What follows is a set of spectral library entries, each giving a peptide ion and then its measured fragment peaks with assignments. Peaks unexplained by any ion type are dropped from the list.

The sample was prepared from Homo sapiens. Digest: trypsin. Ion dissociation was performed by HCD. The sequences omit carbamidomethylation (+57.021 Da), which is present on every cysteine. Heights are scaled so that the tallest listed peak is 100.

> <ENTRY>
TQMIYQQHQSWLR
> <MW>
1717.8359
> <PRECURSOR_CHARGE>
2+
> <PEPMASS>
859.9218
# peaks
(136.0750, 14%) = imm(Y)
(175.1182, 15%) = y1
(212.1018, 5%) = b2-H2O
(213.0867, 8%) = b2-NH3
(230.1124, 99%) = b2
(288.2008, 6%) = y2
(292.1278, 6%) = internal YQ
(361.1525, 66%) = b3
(561.3121, 22%) = y4
(623.3073, 14%) = y9++
(679.8492, 9%) = y10++
(689.3726, 23%) = y5
(745.3703, 21%) = y11++
(800.8845, 5%) = y12-NH3++
(826.4272, 47%) = y6
(851.4114, 9%) = prec-NH3++
(954.4866, 39%) = y7
(1082.5453, 50%) = y8
(1158.5211, 7%) = b9
(1228.5847, 8%) = y9-NH3
(1245.6078, 100%) = y9
(1358.6906, 32%) = y10
(1489.7292, 34%) = y11
(1544.7209, 5%) = b12
$$$$
ID confidence: near certain

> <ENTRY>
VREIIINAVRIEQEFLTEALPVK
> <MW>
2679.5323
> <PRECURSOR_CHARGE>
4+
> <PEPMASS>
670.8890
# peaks
(120.0806, 69%) = b2-NH3++
(129.1020, 9%) = y1-H2O
(130.0860, 8%) = y1-NH3
(147.1123, 16%) = y1
(169.1329, 14%) = internal PV-CO
(197.1278, 12%) = internal PV
(203.1015, 7%) = internal TE-CO
(215.1380, 7%) = internal LT
(231.0950, 9%) = internal TE
(239.1491, 5%) = b2-NH3
(246.1807, 5%) = y2
(302.1323, 8%) = internal TEA
(343.2329, 69%) = y3
(456.3173, 15%) = y4
(498.3026, 12%) = b4
(527.3542, 25%) = y5
(582.8604, 7%) = b10++
(611.3874, 28%) = b5
(638.3870, 5%) = y6-H2O
(656.3998, 21%) = y6
(695.4133, 4%) = b12-NH3++
(703.9256, 28%) = b12++
(724.4703, 8%) = b6
(757.4432, 52%) = y7
(767.9542, 30%) = b13++
(823.9633, 7%) = b14-NH3++
(832.4755, 100%) = b14++
(852.5102, 5%) = y8-H2O
(870.5267, 15%) = y8
(906.0096, 39%) = b15++
(962.5523, 7%) = b16++
(1004.0712, 5%) = b17-H2O++
$$$$
ID confidence: near certain

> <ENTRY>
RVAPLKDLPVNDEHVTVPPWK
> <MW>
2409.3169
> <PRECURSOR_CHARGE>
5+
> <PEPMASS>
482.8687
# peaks
(110.0716, 11%) = imm(H)
(129.1025, 13%) = y1-H2O
(264.1526, 17%) = y4++
(327.2138, 17%) = b3
(390.7400, 19%) = b7++
(430.2457, 22%) = y3
(447.2823, 100%) = b8++
(495.8094, 9%) = b9++
(527.2988, 58%) = y4
(537.3522, 17%) = b5
(567.3498, 11%) = internal PLKDL
(595.6604, 11%) = b16+++
(604.3073, 7%) = y10++
(661.3315, 31%) = y11++
(727.4133, 10%) = y6
(826.4838, 8%) = y7
$$$$
ID confidence: near certain

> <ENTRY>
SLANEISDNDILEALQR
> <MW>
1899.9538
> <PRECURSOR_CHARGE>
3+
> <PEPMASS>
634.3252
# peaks
(101.0715, 7%) = imm(Q)
(102.0555, 8%) = imm(E)
(173.1289, 38%) = a2
(175.1194, 37%) = y1
(186.0874, 10%) = internal AN
(201.1236, 38%) = b2
(215.1393, 12%) = internal EI-CO
(229.1172, 8%) = internal DI
(230.0773, 7%) = internal DN
(242.1499, 8%) = internal LQ
(243.1333, 16%) = internal EI
(244.0929, 14%) = internal NE
(286.1513, 15%) = y2-NH3
(303.1776, 14%) = y2
(314.1718, 7%) = internal LEA
(315.1317, 15%) = internal ANE
(357.1785, 7%) = internal NEI
(416.2616, 17%) = y3
(432.1368, 17%) = internal SDND
(487.3000, 56%) = y4
(497.2337, 10%) = b5-H2O
(498.2206, 12%) = b5-NH3
(515.2470, 21%) = b5
(598.3329, 9%) = y5-H2O
(616.3417, 78%) = y5
(628.3328, 8%) = b6
(729.4260, 100%) = y6
(842.5096, 12%) = y7
(1059.4584, 9%) = b10
$$$$
ID confidence: near certain